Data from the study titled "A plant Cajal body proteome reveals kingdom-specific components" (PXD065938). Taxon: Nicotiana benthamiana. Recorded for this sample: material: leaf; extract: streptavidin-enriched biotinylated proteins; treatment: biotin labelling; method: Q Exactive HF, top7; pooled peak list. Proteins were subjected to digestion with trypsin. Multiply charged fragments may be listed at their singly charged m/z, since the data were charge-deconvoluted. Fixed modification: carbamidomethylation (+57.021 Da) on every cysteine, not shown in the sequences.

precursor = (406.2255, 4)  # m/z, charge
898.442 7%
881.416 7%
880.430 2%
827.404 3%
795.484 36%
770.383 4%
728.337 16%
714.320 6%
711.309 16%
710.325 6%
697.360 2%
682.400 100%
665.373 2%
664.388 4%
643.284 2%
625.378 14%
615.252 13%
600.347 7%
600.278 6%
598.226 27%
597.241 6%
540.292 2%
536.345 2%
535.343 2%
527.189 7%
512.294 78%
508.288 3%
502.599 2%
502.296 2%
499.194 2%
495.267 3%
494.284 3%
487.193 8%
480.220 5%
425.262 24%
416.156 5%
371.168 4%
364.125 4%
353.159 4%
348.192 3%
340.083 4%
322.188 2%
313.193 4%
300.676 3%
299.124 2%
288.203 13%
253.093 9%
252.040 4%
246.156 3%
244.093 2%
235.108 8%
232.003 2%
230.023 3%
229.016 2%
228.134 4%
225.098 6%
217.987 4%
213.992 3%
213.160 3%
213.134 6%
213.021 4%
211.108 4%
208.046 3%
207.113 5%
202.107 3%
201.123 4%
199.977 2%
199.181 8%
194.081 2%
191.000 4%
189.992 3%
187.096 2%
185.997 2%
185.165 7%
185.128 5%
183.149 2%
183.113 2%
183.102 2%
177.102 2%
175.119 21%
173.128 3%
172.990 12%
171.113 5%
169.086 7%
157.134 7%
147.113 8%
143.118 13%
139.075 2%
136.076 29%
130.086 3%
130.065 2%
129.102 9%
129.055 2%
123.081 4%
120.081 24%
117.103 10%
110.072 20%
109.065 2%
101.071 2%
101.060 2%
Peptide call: VQDHYALLGLSHLR 99%
Chemical formula: C73H116N22O20
Calculated mass: 1620.8736 Da
Precursor error: -0.4 ppm
Cleavages seen: 11 of 13
Order taken from the database: V1-Q2, D3-H4
Marked peaks: 101.071 -> immonium Q, 110.072 -> immonium H, 136.076 -> immonium Y, 143.118 -> int. LG-CO, 157.134 -> int. AL-CO, 171.113 -> int. LG, 173.128 -> int. LS-CO, 175.119 -> y1, 183.113 -> int. LS-H2O, 185.128 -> int. AL, 201.123 -> int. LS, 207.113 -> int. YA-CO, 211.108 -> b2-NH3, 213.134 -> y3^2+, 225.098 -> int. SH, 228.134 -> b2, 235.108 -> int. YA, 244.093 -> int. QD, 253.093 -> int. DH, 288.203 -> y2, 313.193 -> y5^2+, 348.192 -> int. YAL, 416.156 -> int. DHY, 425.262 -> y3, 480.220 -> b4, 487.193 -> int. DHYA, 494.284 -> y4-H2O, 495.267 -> y4-NH3, 512.294 -> y4, 625.378 -> y5, 643.284 -> b5, 664.388 -> y6-H2O, 665.373 -> y6-NH3, 682.400 -> y6, 714.320 -> b6, 795.484 -> y7, 827.404 -> b7